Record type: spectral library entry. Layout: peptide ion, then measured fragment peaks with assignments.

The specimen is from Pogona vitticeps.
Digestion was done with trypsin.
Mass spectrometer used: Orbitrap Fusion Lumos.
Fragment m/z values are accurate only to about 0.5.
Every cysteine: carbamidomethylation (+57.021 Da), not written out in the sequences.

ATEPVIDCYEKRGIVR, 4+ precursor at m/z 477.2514
155.14 <6> b2-18
169.22 <9>
173.08 <6> b2
185.26 <3>
197.16 <7>
209.18 <3>
284.16 <5> b3-18
364.93 <10> y6^2
394.33 <5>
402.27 <19>
418.27 <4>
429.55 <5>
432.80 <6>
439.81 <4>
457.71 <3>
465.46 <3>
470.49 <23> y11^3
471.31 <11>
487.03 <4>
502.65 <3>
503.64 <7>
511.02 <6> y8^2
520.60 <3>
530.25 <4>
535.81 <61> y13^3
543.67 <3>
556.65 <3>
573.00 <25> y14-18^3 or y14-17^3
582.58 <3>
591.05 <34> y9^2
601.41 <7>
631.23 <4>
639.59 <6>
648.58 <69> y10^2
696.25 <4>
705.11 <100> y11^2
710.14 <3>
746.13 <4>
754.61 <37> y12^2
803.23 <20> y13^2
Match confidence: high

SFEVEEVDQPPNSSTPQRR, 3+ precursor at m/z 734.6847
201.10 <3>
207.13 <27> a2
229.18 <2>
235.08 <19> b2
259.14 <2>
277.20 <3>
340.19 <2>
358.20 <2>
364.20 <20> b3
435.19 <3> a4
463.23 <3> b4
475.21 <2>
561.92 <6>
570.45 <36> y10^2
616.52 <3>
625.72 <23> y11-18^2 or y11-17^2
626.48 <7>
634.52 <63> y11^2
692.10 <35> y12^2
702.38 <3>
709.02 <3>
721.40 <3> b6
724.00 <2>
741.58 <32> y13^2
797.08 <6> y14-18^2
806.10 <44> y14^2
810.01 <2>
820.60 <2> b7
852.63 <2>
861.65 <15> y15-18^2
870.72 <100> y15^2
902.49 <2>
911.21 <5>
920.21 <75> y16^2
975.67 <14> y17-18^2
984.70 <70> y17^2
1025.57 <2>
1058.48 <2>
1122.57 <5> y10-17
1139.63 <2> y10
Match confidence: high

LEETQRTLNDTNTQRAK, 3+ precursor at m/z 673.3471
215.19 <16> a2
243.20 <14> b2
409.90 <12> y7^2
417.44 <23>
524.70 <6>
586.93 <5>
592.75 <8>
603.47 <8> y5
624.30 <5>
630.13 <5>
635.91 <11> y16^3
638.27 <31>
652.52 <5>
661.85 <11>
667.85 <29>
709.63 <6> y12^2
717.44 <12> y6
733.54 <5>
773.63 <8> y13^2
783.76 <5>
815.60 <10>
818.47 <11> y7
824.22 <34> y14^2
834.69 <5>
858.29 <6>
871.21 <7>
879.74 <32> y15-18^2
880.61 <10>
888.69 <100> y15^2
933.54 <7> y8
935.61 <10>
944.25 <26> y16-18^2
945.14 <5>
953.21 <58> y16^2
958.43 <8>
971.59 <6> b8
1047.54 <10> y9
1078.50 <8>
1085.62 <5> b9
1200.64 <14> b10
Match confidence: high

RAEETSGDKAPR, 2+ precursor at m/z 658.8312
471.38 <67> y4
514.17 <10>
523.02 <7>
545.32 <7> y10^2
548.22 <8>
554.04 <10>
557.86 <11>
559.07 <7>
564.65 <13>
572.86 <8>
575.66 <7>
578.36 <8>
583.73 <7>
587.76 <8>
591.02 <10>
596.93 <10>
602.52 <12>
610.04 <20>
615.02 <9>
616.11 <16>
621.37 <12>
627.47 <37>
629.39 <7>
633.19 <8>
634.59 <11>
636.93 <8>
637.91 <13>
641.30 <19>
644.53 <10>
646.81 <26>
650.15 <91> precursor-18^2
652.86 <100>
821.49 <11>
830.67 <87>
846.42 <95> b8
915.07 <8>
960.53 <10> y9
969.31 <11>
1045.54 <10> b10
1160.52 <15> y11
Match confidence: high